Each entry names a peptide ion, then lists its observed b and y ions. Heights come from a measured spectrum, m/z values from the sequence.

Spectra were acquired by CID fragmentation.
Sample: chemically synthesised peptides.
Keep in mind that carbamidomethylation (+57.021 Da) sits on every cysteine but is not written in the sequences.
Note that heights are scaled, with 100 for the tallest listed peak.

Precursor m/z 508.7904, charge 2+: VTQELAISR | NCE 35
(175.119, 7%) y1
(201.123, 17%) b2
(262.151, 55%) y2
(329.182, 6%) b3
(375.235, 56%) y3
(408.732, 100%) y7++
(446.272, 75%) y4
(458.225, 21%) b4
(459.256, 31%) y8++
(559.356, 39%) y5
(571.309, 31%) b5
(642.346, 31%) b6
(688.399, 48%) y6
(755.430, 25%) b7
(816.457, 63%) y7
(842.462, 4%) b8
(917.505, 4%) y8

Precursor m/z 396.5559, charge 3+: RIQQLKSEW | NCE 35
(199.629, 3%) b3++
(205.097, 30%) y1
(263.658, 9%) b4++
(270.192, 5%) b2
(320.200, 11%) b5++
(331.679, 2%) y5++
(334.140, 2%) y2
(398.251, 2%) b3
(421.172, 2%) y3
(427.764, 1%) b7++
(459.738, 1%) y7++
(492.285, 100%) b8++
(526.310, 14%) b4
(549.267, 16%) y4
(639.394, 5%) b5
(662.351, 6%) y5
(790.409, 2%) y6

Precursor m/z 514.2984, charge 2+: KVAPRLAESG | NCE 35
(163.071, 2%) y2
(228.171, 6%) b2
(299.208, 6%) b3
(368.745, 2%) b7++
(400.717, 2%) y8++
(433.266, 24%) b8++
(450.251, 2%) y9++
(476.235, 2%) y5
(476.782, 40%) b9++
(552.362, 1%) b5
(632.336, 4%) y6
(665.446, 4%) b6
(729.389, 41%) y7
(736.483, 5%) b7
(800.426, 100%) y8
(865.525, 7%) b8
(899.495, 68%) y9